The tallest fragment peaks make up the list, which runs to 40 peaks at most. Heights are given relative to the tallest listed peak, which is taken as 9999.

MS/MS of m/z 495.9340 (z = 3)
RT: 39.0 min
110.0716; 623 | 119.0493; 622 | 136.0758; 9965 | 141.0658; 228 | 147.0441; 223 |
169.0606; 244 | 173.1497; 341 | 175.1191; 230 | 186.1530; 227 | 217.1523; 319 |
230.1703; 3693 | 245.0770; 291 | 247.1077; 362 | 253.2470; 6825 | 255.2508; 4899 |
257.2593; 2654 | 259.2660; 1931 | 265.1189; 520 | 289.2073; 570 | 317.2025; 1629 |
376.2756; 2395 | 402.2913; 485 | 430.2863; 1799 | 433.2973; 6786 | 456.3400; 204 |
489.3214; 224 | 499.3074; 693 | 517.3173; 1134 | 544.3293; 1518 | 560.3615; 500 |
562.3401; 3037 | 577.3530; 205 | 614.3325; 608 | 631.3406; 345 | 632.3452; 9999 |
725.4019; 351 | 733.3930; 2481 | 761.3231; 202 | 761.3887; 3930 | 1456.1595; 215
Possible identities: {"[TMT6plex]-SLSDEYEGK[TMT6plex]": 0.99}
PTMs: a TMT 6/10/11-plex tag on the N-terminus and a TMT 6/10/11-plex tag on K9 | Monoisotopic mass: 1484.7764 Da | Bond coverage: 8 of 8 | Source protein: Protein transport protein Sec31B (KIW84_075147, A0A9D4ZXQ5) | Position in protein: 693-701 | Neutral mass: 1484.780 Da
Fragment annotation:
Y immonium: 136.0758
y2(2+): 217.1523
whole tag: 230.1703
internal DE: 245.0770
a1: 289.2073
b1: 317.2025
y1: 376.2756
a2: 402.2913
b2: 430.2863
y2: 433.2973
a3: 489.3214
b3-H2O: 499.3074
b3: 517.3173
y3-H2O: 544.3293
y3: 562.3401
b4-H2O: 614.3325
b4: 632.3452
y4: 725.4019
a5: 733.3930
b5: 761.3887

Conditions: The sample analysed here came from Lathyrus oleraceus subsp. oleraceus. Conditions of this sample: material: seed protein isolate. The peptides result from digestion with trypsin. Spectrometer: Q Exactive.